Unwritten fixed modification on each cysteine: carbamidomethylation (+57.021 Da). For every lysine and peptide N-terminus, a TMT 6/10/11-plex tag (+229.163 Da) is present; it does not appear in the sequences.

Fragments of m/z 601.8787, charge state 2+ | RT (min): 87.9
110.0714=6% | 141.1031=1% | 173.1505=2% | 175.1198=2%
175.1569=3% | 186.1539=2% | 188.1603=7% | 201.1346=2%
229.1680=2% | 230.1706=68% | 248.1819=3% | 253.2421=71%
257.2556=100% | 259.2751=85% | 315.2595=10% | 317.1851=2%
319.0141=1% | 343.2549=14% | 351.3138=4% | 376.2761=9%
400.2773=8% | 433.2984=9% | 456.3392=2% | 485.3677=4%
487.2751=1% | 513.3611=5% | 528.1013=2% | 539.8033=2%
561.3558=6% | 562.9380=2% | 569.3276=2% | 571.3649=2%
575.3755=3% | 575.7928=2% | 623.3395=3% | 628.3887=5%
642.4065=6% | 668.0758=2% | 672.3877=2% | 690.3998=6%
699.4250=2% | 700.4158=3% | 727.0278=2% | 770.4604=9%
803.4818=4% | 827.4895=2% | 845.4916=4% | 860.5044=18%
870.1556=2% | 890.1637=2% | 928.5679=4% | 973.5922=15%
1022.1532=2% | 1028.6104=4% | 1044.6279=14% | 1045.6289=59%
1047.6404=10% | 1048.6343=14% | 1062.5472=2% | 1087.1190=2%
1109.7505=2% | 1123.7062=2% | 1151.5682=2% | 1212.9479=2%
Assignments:
  376.2761 y1 +K
  433.2984 y2 +G
  561.3558 y3 +Q
  690.3998 y4 +E
  803.4818 y5 +I
  860.5044 y6 +G
  343.2549 b1 +L
  400.2773 b2 +G
  513.3611 b3 +I
  642.4065 b4 +E
  770.4604 b5 +Q
  827.4895 b6 +G
  672.3877 y4-H2O
  315.2595 a1
  485.3677 a3
  230.1706 cleaved tag
Assignment: LGIEQGK
Estimated confidence: 99%
Modifications: only the fixed ones
Theoretical neutral mass: 1201.7436 Da
Precursor mass error: -0.6 ppm
Intensity explained: 28%
Bonds covered: 6 of 6
Protein match: ribose-phosphate diphosphokinase (MGAL_10B054929, A0A8B6BMP0)
Protein positions: 42-48
Taxon: Mytilus galloprovincialis
Neutral mass: 1201.743 Da
Stretches of unproven order: none

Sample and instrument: Species of origin: Mytilus galloprovincialis. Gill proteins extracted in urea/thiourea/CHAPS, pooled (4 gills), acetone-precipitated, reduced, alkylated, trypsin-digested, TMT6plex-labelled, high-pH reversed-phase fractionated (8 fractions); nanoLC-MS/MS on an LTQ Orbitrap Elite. Proteolytic enzyme: trypsin. Data acquired on LTQ Orbitrap Elite.